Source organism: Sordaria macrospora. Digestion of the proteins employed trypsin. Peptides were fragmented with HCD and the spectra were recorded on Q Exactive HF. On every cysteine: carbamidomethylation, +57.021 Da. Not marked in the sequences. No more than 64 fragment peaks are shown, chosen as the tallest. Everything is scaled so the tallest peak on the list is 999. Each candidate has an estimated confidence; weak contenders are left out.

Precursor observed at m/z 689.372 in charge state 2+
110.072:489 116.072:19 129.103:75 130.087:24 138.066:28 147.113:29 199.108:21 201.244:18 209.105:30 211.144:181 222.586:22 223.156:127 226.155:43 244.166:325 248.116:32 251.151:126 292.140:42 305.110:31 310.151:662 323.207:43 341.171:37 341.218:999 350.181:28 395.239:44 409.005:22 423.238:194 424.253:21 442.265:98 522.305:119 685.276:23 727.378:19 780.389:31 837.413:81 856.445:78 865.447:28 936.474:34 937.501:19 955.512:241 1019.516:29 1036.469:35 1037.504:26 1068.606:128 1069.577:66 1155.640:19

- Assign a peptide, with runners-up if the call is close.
  TAHLVEEGVTPPK (99%)

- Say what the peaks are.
  110.072: imm H; 129.103: y1-H2O+; 130.087: y1-NH3+; 147.113: y1+; 199.108: TP internal; 209.105: AH internal; 223.156: HL-CO internal; 226.155: y2-H2O+; 244.166: y2+; 251.151: HL internal; 292.140: b3-H2O+; 310.151: b3+; 323.207: y3-H2O+; 341.218: y3+; 395.239: a4+; 423.238: b4+; 424.253: y4-H2O+; 442.265: y4+; 522.305: b5+; 780.389: b7+; 837.413: b8+; 856.445: y8+; 936.474: b9+; 937.501: y9-H2O+; 955.512: y9+; 1019.516: b10-H2O+; 1068.606: y10+

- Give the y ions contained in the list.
  y1, y2, y3, y4, y8, y9 and y10.

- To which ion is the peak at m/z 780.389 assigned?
  m/z 780.389 is assigned as b7+, that is, the first 7 residues (TAHLVEE), charge 1+.

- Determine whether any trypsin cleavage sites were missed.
  None.

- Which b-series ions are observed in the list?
  b3, b4, b5, b7, b8 and b9.